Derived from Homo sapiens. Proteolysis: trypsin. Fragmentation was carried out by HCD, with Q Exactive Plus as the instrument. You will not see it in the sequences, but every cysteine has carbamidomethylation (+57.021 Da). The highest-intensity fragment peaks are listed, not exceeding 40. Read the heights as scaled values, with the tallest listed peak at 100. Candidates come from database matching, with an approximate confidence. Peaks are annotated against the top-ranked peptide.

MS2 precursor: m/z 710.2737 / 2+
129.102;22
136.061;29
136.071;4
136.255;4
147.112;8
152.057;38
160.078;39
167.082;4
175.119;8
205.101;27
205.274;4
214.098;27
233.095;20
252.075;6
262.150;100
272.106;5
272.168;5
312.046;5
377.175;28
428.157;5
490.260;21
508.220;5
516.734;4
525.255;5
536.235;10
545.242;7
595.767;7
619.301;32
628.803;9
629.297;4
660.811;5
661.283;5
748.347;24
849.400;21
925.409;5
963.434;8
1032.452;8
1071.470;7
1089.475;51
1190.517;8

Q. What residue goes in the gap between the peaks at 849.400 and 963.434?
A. Taking the difference yields 114.034, in agreement with asparagine (N), residue mass 114.043.

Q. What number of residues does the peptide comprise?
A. Peptide length = 12 residues.

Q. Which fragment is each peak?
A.
262.150,y2
1089.475,y10-H3PO4
619.301,y5
377.175,y3
205.101,a2
748.347,y6
849.400,y7
490.260,y4
233.095,b2
1190.517,y11-H3PO4
175.119,y1
963.434,y8
1032.452,y9-H3PO4
545.242,y10-H3PO4++
595.767,y11-H3PO4++
661.283,p-H3PO4++
272.106,b3-H2O
516.734,y9-H3PO4++

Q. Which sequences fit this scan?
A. MTGS(+79.97)NTEEIDSR
Match probability: 0.99
Alternatives: n/a

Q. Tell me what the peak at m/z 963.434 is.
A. What appears at m/z 963.434 is y8, namely the last 8 residues (NTEEIDSR), charge 1+.

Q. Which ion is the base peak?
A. For m/z 262.150, the assignment is y2: the last 2 residues (SR), charge 1+.